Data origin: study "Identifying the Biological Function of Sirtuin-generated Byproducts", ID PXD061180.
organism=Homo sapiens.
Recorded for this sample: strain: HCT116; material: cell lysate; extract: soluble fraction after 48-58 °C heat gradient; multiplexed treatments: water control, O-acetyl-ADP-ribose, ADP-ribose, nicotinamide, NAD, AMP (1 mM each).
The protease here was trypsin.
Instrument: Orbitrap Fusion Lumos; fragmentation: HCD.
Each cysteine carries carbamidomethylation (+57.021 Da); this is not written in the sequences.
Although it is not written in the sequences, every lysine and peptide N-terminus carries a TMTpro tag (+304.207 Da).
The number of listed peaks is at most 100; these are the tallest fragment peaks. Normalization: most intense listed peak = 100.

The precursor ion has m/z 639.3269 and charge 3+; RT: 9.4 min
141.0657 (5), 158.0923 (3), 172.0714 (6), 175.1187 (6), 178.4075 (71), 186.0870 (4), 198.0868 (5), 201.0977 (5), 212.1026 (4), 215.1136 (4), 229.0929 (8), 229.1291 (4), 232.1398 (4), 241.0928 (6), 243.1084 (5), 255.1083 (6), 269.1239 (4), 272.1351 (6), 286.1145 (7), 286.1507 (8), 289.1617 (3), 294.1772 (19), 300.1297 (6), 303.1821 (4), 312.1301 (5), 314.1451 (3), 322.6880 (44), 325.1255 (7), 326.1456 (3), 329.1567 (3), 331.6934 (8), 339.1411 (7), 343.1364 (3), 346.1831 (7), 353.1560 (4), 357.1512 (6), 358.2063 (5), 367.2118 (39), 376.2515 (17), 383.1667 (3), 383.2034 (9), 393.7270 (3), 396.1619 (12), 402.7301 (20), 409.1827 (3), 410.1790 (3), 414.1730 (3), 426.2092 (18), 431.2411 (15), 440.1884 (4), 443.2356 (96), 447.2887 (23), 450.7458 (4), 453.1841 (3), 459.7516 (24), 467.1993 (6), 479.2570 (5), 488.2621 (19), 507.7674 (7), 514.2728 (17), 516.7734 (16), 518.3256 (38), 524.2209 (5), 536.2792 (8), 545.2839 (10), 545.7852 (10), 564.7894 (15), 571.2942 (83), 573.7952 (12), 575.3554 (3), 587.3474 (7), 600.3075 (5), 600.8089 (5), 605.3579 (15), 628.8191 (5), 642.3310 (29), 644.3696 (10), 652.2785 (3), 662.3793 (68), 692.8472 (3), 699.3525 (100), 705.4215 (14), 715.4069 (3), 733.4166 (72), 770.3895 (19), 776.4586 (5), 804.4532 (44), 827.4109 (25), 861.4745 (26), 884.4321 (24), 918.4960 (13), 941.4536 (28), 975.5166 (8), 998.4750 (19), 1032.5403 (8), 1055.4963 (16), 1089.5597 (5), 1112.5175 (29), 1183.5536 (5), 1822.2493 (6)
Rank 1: AAASGAAGGGGGGAGAGAPGGGR
Est. probability: 99%
Next best: none
Mods: only the fixed ones; Theoretical neutral mass: 1914.9581 Da; Share of listed intensity explained: 65%; Bond coverage: 22 of 22; Protein: Integrator complex subunit 3 (INTS3, Q68E01); Residues: 13-35; Species: Homo sapiens; Measured neutral mass: 1914.959 Da
Labelled peaks: y1 175.12 | y2 232.14 | y3 289.16 | y4 346.18 | y5 443.24 | y6 514.27 | y7 571.29 | y7^2 286.15 | y8 642.33 | y9 699.35 | y10 770.39 | y11 827.41 | y12 884.43 | y13 941.45 | y14 998.48 | y15 1055.50 | y16 1112.52 | y17 1183.55 | b1 376.25 | b2 447.29 | b3 518.33 | b4 605.36 | b5 662.38 | b6 733.42 | b7 804.45 | b8 861.47 | b9 918.50 | b10 975.52 | b11 1032.54 | b12 1089.56 | y1-17 158.09 | y2-17 215.11 | y3-17 272.14 | y4-17 329.16 | y5-17 426.21 | b4-18 587.35 | b5-18 644.37 | b6-18 715.41 | a6 705.42 | a7 776.46 | int. GGG 172.07 | int. AGG 186.09 | int. PGG 212.10 | int. GGGG 229.09 | int. AGGG 243.11 | int. PGGG 269.12